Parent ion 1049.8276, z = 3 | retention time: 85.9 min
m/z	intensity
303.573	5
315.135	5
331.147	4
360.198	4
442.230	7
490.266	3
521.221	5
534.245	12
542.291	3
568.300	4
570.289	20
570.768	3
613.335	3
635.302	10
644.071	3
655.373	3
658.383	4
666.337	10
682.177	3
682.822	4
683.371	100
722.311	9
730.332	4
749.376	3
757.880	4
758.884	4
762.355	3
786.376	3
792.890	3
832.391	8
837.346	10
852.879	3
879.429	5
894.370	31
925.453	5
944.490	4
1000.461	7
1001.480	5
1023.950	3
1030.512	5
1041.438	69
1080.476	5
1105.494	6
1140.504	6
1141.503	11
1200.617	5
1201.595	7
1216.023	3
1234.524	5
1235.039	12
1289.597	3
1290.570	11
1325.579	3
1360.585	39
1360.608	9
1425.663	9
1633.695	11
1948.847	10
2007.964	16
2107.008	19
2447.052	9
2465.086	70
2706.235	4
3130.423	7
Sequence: ALADAQIPYSAVDQAC(+71.04)VGYVFGDSTC(+71.04)GQR
Confidence: almost certain, 99%
Mods: propionamide on C16 and propionamide on C26
Chemical formula: C135H207N37O46S2
Calculated mass: 3146.4437 Da
Precursor error: +5.5 ppm
Bond coverage: 18 of 28
Protein's organism: Homo sapiens
Assignments: 683.371 -> b7+, 2465.086 -> y22+, 1041.438 -> y9+, 1360.585 -> y12+, 894.370 -> y8+, 570.289 -> b6+, 2107.008 -> b20+, 2007.964 -> b19+, 534.245 -> y4+, 1633.695 -> y14+, 666.337 -> b7-NH3+, 837.346 -> y7+, 635.302 -> y5+, 2447.052 -> y22-H2O+, 722.311 -> y6+, 442.230 -> b5+, 1140.504 -> y10+, 521.221 -> y9++, 1200.617 -> b12+, 1030.512 -> b10+, 730.332 -> y13++, 2706.235 -> y24+, 360.198 -> y3+, 655.373 -> a7+, 542.291 -> a6+, 570.768 -> y10++, 1023.950 -> y18++, 1289.597 -> y23++, 852.879 -> y15++

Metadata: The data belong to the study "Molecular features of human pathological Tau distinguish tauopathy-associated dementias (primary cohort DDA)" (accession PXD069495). The sample under study is from Homo sapiens. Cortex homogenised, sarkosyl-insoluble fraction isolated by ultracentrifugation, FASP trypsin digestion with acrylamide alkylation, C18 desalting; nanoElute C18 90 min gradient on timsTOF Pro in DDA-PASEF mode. Conditions of this sample: material: cerebral cortex; clinical group: chronic traumatic encephalopathy; extract: sarkosyl-insoluble fraction. Proteolysis was carried out with trypsin. Acquisition was done on timsTOF Pro.